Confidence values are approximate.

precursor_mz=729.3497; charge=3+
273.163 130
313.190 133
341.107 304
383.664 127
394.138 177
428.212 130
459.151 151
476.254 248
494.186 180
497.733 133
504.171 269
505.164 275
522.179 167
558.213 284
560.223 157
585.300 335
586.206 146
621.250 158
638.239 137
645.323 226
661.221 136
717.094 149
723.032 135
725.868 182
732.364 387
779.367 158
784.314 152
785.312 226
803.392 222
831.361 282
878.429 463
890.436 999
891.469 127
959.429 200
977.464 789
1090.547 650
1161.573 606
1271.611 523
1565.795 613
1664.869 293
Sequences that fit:
* EDNYVYLQAISSAFTAHEK - high, 99%
Mods: none; Elemental formula: C98H144N24O33; Calculated monoisotopic mass: 2185.0328 Da; Error: -2.5 ppm; Share of listed intensity explained: 59%; Bond coverage: 11 of 18
Fragment ions:
341.107 → b3-H2O
494.186 → a4
504.171 → b4-H2O
505.164 → b4-NH3
522.179 → b4
585.300 → y5
621.250 → b5
645.323 → y12^2
732.364 → y6
784.314 → b6
803.392 → y7
890.436 → y8
977.464 → y9
1090.547 → y10
1161.573 → y11
1565.795 → y14
1664.869 → y15

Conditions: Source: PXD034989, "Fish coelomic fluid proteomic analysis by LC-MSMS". Digestion was done with trypsin. Mass spectrometer: timsTOF Pro.